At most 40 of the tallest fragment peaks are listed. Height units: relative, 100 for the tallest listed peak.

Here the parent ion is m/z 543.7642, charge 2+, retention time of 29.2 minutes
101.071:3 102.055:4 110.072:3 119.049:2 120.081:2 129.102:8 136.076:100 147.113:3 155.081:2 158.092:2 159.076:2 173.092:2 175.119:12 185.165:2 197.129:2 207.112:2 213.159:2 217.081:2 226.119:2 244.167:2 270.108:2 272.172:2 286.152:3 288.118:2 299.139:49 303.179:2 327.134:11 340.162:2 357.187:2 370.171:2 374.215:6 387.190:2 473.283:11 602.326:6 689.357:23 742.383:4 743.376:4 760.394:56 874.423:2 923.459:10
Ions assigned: 175.119 (y1+) | 303.179 (y2+) | 374.215 (y3+) | 473.283 (y4+) | 602.326 (y5+) | 689.357 (y6+) | 760.394 (y7+) | 923.459 (y8+) | 327.134 (b2+) | 158.092 (y1-NH3+) | 286.152 (y2-NH3+) | 357.187 (y3-NH3+) | 742.383 (y7-H2O+) | 299.139 (a2+) | 159.076 (internal AS) | 217.081 (internal SE) | 270.108 (internal ASE-H2O) | 288.118 (internal ASE) | 387.190 (internal ASEV) | 101.071 (imm Q) | 102.055 (imm E) | 136.076 (imm Y)
Proposed peptide: YYASEVAQR
Confidence in the match: 99%
Modifications: none
Chemical formula: C48H71N13O16
Monoisotopic mass: 1085.5142 Da
Precursor mass error: -0.3 ppm
Observed mass: 1085.514 Da
Order not fixed by the main ion series: none

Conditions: The sample comes from Drosophila melanogaster. Protease for the digest: trypsin. Acquired on Q Exactive with HCD.